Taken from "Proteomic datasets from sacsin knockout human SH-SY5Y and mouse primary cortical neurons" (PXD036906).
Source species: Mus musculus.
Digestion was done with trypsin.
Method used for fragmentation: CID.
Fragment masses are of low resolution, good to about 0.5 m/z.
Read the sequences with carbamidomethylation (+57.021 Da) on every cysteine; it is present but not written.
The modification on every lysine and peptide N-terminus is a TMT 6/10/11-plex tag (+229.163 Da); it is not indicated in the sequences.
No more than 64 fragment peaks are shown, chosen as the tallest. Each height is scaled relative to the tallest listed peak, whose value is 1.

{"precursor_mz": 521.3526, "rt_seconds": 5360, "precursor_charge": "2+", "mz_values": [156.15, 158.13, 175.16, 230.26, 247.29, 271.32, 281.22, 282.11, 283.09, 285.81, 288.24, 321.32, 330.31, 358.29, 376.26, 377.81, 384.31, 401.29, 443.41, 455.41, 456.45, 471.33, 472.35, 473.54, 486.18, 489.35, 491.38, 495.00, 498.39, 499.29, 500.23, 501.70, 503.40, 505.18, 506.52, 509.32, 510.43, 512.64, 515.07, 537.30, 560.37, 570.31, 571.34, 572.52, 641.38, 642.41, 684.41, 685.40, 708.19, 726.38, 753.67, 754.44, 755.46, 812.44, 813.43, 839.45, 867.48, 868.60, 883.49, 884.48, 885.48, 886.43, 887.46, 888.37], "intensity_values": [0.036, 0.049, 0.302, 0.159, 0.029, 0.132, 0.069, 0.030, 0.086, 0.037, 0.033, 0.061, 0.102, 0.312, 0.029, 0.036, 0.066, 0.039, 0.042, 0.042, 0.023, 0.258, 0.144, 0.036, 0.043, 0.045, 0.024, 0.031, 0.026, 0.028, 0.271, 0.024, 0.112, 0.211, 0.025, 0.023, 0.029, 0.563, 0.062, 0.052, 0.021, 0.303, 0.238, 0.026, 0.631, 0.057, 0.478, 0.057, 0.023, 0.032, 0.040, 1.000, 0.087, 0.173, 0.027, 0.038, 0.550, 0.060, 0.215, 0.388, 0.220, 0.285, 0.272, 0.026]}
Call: QLVALLR, low or QLVALIR, low
The I/L forms fit the peaks equally well.
Neutral mass: 1040.691 Da
Fragment assignments (best match):
y1-NH3: 158.13
y1: 175.16
y2: 288.24
a1: 330.31
b1: 358.29
y3-NH3: 384.31
y3: 401.29
b2: 471.33
precursor-H2O++: 512.64
b3: 570.31
y5: 571.34
y5 isotope: 572.52
b4: 641.38
b4 isotope: 642.41
y6: 684.41
y6 isotope: 685.40
b5: 754.44
b5 isotope: 755.46
b6: 867.48
b6 isotope: 868.60